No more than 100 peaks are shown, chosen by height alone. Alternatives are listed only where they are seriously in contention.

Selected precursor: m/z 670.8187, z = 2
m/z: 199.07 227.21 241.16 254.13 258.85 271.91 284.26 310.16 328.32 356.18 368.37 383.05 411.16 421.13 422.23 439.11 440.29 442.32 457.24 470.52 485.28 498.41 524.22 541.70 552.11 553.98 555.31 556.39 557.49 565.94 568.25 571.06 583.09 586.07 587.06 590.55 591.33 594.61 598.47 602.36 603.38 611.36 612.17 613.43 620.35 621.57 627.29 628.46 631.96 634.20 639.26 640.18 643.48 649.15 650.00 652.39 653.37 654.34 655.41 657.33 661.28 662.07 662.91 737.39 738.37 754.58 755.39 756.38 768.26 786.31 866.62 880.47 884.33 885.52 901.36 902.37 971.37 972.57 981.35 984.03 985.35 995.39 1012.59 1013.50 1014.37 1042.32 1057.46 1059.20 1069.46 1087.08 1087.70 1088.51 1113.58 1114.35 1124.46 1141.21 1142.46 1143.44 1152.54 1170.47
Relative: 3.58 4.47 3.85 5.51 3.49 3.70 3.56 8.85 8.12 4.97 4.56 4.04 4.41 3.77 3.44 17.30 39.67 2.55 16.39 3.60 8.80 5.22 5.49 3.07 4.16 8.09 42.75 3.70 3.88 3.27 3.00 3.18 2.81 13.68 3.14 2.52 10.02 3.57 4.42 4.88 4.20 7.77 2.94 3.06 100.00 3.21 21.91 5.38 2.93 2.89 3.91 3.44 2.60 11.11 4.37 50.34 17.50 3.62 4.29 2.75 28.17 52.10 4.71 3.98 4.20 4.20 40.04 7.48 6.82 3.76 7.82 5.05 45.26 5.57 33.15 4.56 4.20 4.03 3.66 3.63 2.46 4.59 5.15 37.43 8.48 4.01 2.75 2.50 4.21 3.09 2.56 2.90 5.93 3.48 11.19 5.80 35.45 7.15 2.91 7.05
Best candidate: TPEEESIDWTK[Label:13C(6)]
Confidence: confident
Formula: C52[13C]6H87N13O23 | Theoretical neutral mass: 1339.6239 Da | Matched intensity: 58% | Source protein: Vesicular integral-membrane protein VIP36 (Lman2, Q9DBH5)
Assignments:
620.35 y10^2
662.07 precursor-18^2
884.33 y7
555.31 y4
755.39 y6
440.29 y3
1013.50 y8
1142.46 y9
901.36 b8
439.11 b4-18
457.24 b4
1124.46 y9-18
310.16 b3-18
1014.37 y8+i
328.32 b3
756.38 y6+i
1143.44 y9+i
1170.47 b10-18
768.26 b7-18
885.52 y7+i
254.13 y2
902.37 b8+i
1069.46 b9-18
738.37 y6-17
737.39 y6-18
786.31 b7
556.39 y4+i
199.07 b2
568.25 b5-18

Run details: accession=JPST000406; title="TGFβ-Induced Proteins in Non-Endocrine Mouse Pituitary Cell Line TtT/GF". This sample is of Mus musculus origin. Sample conditions: strain: TtT/GF; material: cultured cells; silac mix: vehicle (light) and SB431542 TGFβ receptor I inhibitor (heavy); fraction: fraction 1. Enzymatic digestion was performed using trypsin. The mass spectrometer was LTQ Orbitrap. Fragment tolerance: 0.5 m/z.